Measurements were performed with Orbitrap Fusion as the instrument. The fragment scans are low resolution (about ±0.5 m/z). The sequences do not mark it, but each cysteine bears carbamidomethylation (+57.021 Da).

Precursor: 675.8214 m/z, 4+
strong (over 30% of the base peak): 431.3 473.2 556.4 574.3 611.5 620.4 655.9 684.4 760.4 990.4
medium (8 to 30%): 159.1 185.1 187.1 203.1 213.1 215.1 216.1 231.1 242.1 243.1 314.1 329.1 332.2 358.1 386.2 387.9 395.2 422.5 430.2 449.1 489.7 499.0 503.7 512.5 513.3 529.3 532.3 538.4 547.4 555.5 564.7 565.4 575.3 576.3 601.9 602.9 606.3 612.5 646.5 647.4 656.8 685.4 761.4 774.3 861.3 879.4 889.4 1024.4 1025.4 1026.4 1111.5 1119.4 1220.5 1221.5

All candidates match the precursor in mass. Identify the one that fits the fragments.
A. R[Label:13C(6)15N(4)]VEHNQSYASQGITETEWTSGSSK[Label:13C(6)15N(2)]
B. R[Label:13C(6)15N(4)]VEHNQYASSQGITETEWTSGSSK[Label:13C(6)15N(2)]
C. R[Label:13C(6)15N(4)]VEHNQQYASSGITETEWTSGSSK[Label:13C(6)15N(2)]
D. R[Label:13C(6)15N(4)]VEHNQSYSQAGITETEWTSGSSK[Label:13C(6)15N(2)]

R[Label:13C(6)15N(4)]VEHNQSYSQAGITETEWTSGSSK[Label:13C(6)15N(2)], option D.

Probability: 99%
Peaks accounted for:
- 684.4: b12^2
- 620.4: b10^2
- 760.4: y7
- 574.3: y6
- 655.9: b11^2
- 473.2: y5
- 556.4: b9^2
- 990.4: y9
- 431.3: b7^2
- 159.1: Imm-W
- 387.9: b6^2
- 386.2: y4
- 532.3: b4
- 889.4: y8
- 774.3: b6
- 1024.4: b8
- 242.1: y2
- 761.4: y7 iso1
- 329.1: y3
- 1220.5: y11
- 1119.4: y10
- 395.2: b3
- 861.3: b7
- 575.3: y6 iso1
- 1111.5: b9